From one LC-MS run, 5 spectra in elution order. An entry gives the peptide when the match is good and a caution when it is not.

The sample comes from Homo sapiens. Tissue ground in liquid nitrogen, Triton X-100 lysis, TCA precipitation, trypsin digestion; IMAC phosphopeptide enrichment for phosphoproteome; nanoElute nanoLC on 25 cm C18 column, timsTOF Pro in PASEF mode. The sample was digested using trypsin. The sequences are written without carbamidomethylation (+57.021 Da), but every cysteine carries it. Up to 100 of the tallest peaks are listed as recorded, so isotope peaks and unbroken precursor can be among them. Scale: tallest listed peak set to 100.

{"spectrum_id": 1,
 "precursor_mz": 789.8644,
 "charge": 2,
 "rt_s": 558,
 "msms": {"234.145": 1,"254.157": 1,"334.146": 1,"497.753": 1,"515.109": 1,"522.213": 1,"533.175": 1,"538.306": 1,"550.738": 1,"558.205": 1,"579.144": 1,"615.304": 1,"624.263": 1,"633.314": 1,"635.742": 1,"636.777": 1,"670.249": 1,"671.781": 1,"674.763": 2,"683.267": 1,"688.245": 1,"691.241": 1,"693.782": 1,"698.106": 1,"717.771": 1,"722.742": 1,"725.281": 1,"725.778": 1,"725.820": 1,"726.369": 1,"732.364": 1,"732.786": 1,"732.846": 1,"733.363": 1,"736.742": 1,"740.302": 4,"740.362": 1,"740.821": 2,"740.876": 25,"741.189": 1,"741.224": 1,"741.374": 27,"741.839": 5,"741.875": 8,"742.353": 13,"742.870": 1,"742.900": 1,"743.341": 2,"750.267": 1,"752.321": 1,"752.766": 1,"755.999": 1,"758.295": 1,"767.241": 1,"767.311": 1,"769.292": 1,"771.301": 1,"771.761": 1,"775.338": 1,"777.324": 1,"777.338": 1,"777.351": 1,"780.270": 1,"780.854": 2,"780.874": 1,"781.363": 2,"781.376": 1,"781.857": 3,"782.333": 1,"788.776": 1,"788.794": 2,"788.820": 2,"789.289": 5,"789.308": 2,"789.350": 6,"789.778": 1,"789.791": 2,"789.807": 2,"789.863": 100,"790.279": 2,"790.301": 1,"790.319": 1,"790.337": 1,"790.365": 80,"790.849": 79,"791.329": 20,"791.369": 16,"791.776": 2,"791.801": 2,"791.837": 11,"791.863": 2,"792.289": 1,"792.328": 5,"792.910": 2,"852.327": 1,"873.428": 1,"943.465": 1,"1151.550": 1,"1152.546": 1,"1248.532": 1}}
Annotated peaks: 234.145 = y2 | 873.428 = y9 | 777.338 = b6 | 1248.532 = b11 | 740.876 = parent-H3PO4²⁺ | 780.854 = parent-H2O²⁺ | 789.863 = parent²⁺ | 741.374 = parent-H3PO4²⁺ M+1 | 741.875 = parent-H3PO4²⁺ M+2
Best match: RRPES[Phospho]APAESSPSK (prob. 85%)
Mass error: -3.6 ppm
Protein: Son of sevenless homolog 1 (SOS1, Q07889)
Taxon: Homo sapiens

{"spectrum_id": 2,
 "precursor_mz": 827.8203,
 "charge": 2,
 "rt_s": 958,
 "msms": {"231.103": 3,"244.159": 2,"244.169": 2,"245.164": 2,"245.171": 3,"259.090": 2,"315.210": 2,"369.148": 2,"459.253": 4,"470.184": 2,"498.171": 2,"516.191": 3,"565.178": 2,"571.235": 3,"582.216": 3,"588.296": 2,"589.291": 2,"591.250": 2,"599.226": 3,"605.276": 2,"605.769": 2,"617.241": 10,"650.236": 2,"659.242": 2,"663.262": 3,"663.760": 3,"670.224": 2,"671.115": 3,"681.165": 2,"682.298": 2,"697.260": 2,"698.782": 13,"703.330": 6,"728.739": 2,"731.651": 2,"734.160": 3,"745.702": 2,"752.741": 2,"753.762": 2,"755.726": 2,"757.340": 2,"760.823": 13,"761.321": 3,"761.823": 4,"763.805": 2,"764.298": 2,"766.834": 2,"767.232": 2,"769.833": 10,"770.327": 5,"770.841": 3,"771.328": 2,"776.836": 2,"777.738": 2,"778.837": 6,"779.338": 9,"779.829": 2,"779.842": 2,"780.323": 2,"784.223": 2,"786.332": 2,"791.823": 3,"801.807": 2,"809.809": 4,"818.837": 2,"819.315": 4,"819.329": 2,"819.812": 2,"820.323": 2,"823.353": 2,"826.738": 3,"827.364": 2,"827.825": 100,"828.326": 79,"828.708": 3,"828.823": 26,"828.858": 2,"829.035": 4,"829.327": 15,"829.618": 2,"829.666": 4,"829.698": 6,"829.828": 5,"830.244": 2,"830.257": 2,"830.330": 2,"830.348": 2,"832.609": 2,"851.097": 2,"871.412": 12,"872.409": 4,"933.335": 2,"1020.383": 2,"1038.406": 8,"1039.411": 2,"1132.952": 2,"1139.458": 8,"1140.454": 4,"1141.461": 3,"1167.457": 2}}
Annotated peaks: 459.253 = y5 | 588.296 = y6 | 703.330 = y7 | 871.412 = y9 | 1038.406 = y10 | 1139.458 = y11 | 663.262 = y13²⁺ | 698.782 = y14²⁺ | 259.090 = b2 | 516.191 = b5 | 617.241 = b6 | 757.340 = y8-NH3 | 599.226 = b6-H2O | 778.837 = parent-H3PO4²⁺ | 819.315 = parent-NH3²⁺ | 827.825 = parent²⁺ | 663.760 = y13²⁺ M+1 | 779.338 = parent-H3PO4²⁺ M+1 | 779.842 = parent-H3PO4²⁺ M+2 | 819.812 = parent-NH3²⁺ M+1 | 828.326 = parent²⁺ M+1 | 828.823 = parent²⁺ M+2 | 829.327 = parent²⁺ M+3 | 872.409 = y9 M+1 | 1039.411 = y10 M+1 | 1140.454 = y11 M+1 | 1141.461 = y11 M+2
Best match: EEAGETS[Phospho]PADESGAPK (prob. 99%)
Mass error: -8.9 ppm
Protein: Zinc fingers and homeoboxes protein 1 (ZHX1, Q9UKY1)
Taxon: Homo sapiens

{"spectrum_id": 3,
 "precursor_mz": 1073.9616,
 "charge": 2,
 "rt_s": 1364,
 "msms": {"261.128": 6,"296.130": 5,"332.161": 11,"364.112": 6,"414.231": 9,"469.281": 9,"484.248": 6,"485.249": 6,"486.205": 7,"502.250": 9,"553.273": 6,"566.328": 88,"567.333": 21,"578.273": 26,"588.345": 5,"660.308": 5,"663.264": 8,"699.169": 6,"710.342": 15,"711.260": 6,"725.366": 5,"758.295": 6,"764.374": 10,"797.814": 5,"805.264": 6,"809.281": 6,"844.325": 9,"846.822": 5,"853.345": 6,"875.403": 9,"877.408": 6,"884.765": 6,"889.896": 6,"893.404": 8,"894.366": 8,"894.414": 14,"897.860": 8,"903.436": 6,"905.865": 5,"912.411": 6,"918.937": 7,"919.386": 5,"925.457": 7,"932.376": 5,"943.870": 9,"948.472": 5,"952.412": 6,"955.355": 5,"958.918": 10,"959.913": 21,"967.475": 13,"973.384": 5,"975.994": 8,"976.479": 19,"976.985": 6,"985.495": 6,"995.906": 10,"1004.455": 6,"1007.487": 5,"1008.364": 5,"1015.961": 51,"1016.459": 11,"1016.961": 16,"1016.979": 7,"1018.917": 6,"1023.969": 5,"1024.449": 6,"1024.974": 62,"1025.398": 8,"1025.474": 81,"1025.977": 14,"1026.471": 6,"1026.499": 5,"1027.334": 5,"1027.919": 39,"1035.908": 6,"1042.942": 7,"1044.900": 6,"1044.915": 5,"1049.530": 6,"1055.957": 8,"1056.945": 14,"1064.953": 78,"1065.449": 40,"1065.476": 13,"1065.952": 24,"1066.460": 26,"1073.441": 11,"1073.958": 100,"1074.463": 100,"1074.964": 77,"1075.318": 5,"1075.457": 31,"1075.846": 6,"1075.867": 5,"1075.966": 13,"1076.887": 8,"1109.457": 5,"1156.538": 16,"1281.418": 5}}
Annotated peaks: 469.281 = y4 | 566.328 = y5 | 875.403 = y8 | 1156.538 = y11 | 958.918 = y18²⁺ | 484.248 = b4 | 710.342 = b6 | 893.404 = b9-H3PO4 | 973.384 = b9-H2O | 943.870 = b18-NH3²⁺ | 1024.974 = parent-H3PO4²⁺ | 1064.953 = parent-H2O²⁺ | 1073.958 = parent²⁺ | 567.333 = y5 M+1 | 1025.474 = parent-H3PO4²⁺ M+1 | 1025.977 = parent-H3PO4²⁺ M+2 | 1026.471 = parent-H3PO4²⁺ M+3 | 1065.449 = parent-H2O²⁺ M+1 | 1065.952 = parent-H2O²⁺ M+2 | 1066.460 = parent-H2O²⁺ M+3 | 1074.463 = parent²⁺ M+1 | 1074.964 = parent²⁺ M+2 | 1075.457 = parent²⁺ M+3
Best match: ETPRPEGGS[Phospho]PSPAGT[Phospho]PPQPK (prob. 70%); else ETPRPEGGS[Phospho]PS[Phospho]PAGTPPQPK (prob. 20%)
The peaks do not settle the modification site.
Protein: Junctophilin-2 (JPH2, Q9BR39)
Taxon: Homo sapiens

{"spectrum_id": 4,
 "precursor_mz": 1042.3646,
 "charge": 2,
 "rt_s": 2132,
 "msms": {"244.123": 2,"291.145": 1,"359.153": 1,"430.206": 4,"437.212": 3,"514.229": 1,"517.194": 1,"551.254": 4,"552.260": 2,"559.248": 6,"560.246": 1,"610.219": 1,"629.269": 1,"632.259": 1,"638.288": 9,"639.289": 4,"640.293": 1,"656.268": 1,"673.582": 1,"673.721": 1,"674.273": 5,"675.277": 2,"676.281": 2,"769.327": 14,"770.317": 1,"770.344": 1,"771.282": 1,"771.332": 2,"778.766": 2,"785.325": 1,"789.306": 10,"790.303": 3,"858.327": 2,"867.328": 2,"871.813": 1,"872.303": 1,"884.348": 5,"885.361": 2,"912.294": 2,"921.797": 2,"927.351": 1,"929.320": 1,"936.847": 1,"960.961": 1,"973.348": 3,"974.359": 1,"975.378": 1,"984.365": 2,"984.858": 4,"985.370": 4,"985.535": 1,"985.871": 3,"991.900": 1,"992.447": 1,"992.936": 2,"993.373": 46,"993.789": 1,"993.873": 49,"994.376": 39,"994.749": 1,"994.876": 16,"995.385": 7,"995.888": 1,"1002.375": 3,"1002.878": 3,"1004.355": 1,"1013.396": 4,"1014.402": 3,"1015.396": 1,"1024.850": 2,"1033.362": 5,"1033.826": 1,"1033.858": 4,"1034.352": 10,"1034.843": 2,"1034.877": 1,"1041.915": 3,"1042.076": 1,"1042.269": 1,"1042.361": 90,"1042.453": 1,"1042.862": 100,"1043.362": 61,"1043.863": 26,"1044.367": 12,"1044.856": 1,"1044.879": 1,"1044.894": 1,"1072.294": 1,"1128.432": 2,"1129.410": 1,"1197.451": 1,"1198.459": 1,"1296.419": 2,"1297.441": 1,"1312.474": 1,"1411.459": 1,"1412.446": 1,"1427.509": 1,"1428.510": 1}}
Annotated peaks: 769.327 = y6 | 884.348 = y7 | 1013.396 = y8 | 1128.432 = y9 | 867.328 = y7-NH3 | 551.254 = y10-H3PO4²⁺ | 858.327 = b8-H3PO4 | 973.348 = b9-H3PO4 | 993.373 = parent-H3PO4²⁺ | 1033.362 = parent-H2O²⁺ | 974.359 = b9-H3PO4 M+1 | 993.873 = parent-H3PO4²⁺ M+1 | 994.376 = parent-H3PO4²⁺ M+2 | 994.876 = parent-H3PO4²⁺ M+3 | 1014.402 = y8 M+1 | 1033.858 = parent-H2O²⁺ M+1 | 1034.352 = parent-H2O²⁺ M+2
Best match: S[Phospho]SDNQWSADEDEGQLS[Phospho]R (prob. 70%); else SS[Phospho]DNQWSADEDEGQLS[Phospho]R (prob. 15%); else SSDNQWS[Phospho]ADEDEGQLS[Phospho]R (prob. 5%)
The peaks do not settle the modification site.
Protein: HIG1 domain family member 1C (HIGD1C, A8MV81)
Taxon: Homo sapiens

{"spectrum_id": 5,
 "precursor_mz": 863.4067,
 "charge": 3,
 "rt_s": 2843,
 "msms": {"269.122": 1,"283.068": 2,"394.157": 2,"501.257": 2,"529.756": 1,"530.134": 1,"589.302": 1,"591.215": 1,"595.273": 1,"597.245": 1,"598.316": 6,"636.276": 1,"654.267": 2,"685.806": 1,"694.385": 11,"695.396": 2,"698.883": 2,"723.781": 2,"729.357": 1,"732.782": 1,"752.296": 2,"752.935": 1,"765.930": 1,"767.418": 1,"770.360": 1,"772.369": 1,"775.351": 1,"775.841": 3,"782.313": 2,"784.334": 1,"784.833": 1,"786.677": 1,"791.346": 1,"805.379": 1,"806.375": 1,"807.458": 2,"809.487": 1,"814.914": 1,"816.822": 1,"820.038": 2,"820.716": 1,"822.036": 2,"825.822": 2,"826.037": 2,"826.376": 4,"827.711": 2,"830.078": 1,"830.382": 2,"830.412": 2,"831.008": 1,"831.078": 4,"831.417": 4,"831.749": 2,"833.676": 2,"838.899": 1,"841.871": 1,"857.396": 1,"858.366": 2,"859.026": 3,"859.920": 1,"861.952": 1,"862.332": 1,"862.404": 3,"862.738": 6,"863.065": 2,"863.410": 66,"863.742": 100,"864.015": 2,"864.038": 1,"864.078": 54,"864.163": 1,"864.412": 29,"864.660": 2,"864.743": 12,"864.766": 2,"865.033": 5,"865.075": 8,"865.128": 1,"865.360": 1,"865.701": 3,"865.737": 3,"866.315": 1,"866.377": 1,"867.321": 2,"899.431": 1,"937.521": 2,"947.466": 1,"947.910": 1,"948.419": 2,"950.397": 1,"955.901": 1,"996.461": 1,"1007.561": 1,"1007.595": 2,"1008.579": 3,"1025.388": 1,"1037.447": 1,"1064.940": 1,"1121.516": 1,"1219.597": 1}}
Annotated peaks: 694.385 = y6 | 807.458 = y7 | 1007.595 = y9 | 752.296 = b6 | 867.321 = b7 | 597.245 = b10²⁺ | 947.910 = b17²⁺ | 996.461 = b18²⁺ | 1121.516 = b20²⁺ | 269.122 = b2-NH3 | 732.782 = b13-H2O²⁺ | 782.313 = b14-H2O²⁺ | 825.822 = b15-H2O²⁺ | 947.466 = b18-H3PO4²⁺ | 857.396 = parent-H2O³⁺ | 863.410 = parent³⁺ | 863.742 = parent³⁺ M+1 | 864.078 = parent³⁺ M+2 | 864.412 = parent³⁺ M+3 | 948.419 = b17²⁺ M+1
Best match: REGS[Phospho]LEDPQTDSSVSLLPHLEAK (prob. 90%)
Mass error: -7.1 ppm
Protein: Cardiotrophin-1 (CTF1, Q16619)
Taxon: Homo sapiens